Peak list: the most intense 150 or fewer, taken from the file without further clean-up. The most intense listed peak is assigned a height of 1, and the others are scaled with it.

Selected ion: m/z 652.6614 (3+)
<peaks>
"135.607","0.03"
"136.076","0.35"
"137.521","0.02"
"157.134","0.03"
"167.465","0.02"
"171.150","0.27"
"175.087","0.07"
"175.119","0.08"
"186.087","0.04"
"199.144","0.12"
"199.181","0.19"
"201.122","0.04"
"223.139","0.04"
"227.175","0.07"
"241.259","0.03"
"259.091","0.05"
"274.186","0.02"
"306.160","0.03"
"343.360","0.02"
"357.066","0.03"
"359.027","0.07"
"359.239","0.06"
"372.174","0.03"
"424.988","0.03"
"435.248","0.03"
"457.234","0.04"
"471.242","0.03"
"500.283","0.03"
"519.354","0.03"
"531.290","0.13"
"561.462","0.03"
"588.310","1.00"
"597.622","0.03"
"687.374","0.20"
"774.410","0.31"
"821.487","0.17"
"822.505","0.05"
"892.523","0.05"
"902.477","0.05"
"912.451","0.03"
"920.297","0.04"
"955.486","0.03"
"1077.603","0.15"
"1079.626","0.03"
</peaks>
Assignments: y1 at 175.12, y3 at 359.24, y5 at 531.29, y6 at 588.31, y7 at 687.37, y8 at 774.41, y9 at 902.48, b2 at 199.14, b4 at 457.23, y10-H2O at 955.49, a2 at 171.15, internal EE at 259.09, internal EEL at 372.17, internal VEEL at 471.24, imm Y at 136.08
Best hit: VVEELYSYAQSVGGDIAR
Confidence: 99%
Next best: none
Modifications: none
Share of listed intensity explained: 66%
Bond coverage: 9 of 17
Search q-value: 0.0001
Species: Nitrososphaera viennensis
Neutral mass: 1954.962 Da

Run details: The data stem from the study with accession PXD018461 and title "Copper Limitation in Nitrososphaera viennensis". This one is from Nitrososphaera viennensis EN76. Peptides were generated by digestion with trypsin. Spectra were acquired on Q Exactive Plus. The peak lists were processed by MaxQuant, which moves fragments of known charge to their 1+ m/z.